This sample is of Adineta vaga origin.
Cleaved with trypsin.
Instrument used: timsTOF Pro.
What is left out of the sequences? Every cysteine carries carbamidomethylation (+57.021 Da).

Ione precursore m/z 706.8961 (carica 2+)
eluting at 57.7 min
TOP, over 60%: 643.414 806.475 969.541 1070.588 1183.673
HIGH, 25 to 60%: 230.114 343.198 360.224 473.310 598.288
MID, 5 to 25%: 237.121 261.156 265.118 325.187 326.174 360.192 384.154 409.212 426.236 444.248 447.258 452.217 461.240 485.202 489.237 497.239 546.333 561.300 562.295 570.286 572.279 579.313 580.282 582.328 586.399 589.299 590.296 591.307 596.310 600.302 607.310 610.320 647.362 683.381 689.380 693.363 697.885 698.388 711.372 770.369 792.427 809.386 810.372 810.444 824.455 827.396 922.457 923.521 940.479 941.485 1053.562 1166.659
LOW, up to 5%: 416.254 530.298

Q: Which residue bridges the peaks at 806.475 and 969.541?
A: The observed gap, 163.066, agrees with the residue mass of tyrosine (Y), 163.063.

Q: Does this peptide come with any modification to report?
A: None.

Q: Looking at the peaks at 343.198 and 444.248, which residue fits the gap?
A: Subtraction gives 101.050, which matches the residue mass of threonine (T) (101.048).

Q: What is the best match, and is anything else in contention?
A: TQLTYYGIIVNK (high)

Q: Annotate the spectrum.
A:
230.114,b(2)
261.156,y(2)
265.118,int TY
325.187,b(3)-H2O
326.174,b(3)-NH3
343.198,b(3)
360.224,y(3)
384.154,int YYG
416.254,a(4)
426.236,b(4)-H2O
444.248,b(4)
447.258,int YGII
473.310,y(4)
485.202,int TYYG
497.239,int YYGI
579.313,a(5)
586.399,y(5)
589.299,b(5)-H2O
607.310,b(5)
643.414,y(6)
647.362,y(11)-H2O²⁺
697.885,prec-H2O²⁺
770.369,b(6)
806.475,y(7)
809.386,b(7)-H2O
810.372,b(7)-NH3
827.396,b(7)
940.479,b(8)
941.485,b(8)+i
969.541,y(8)
1053.562,b(9)
1070.588,y(9)
1183.673,y(10)

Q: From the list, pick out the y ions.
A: y2, y3, y4, y5, y6, y7, y8, y9 and y10.

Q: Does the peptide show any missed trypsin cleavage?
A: Missed sites: 0.

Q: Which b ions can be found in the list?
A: b2, b3, b4, b5, b6, b7, b8 and b9.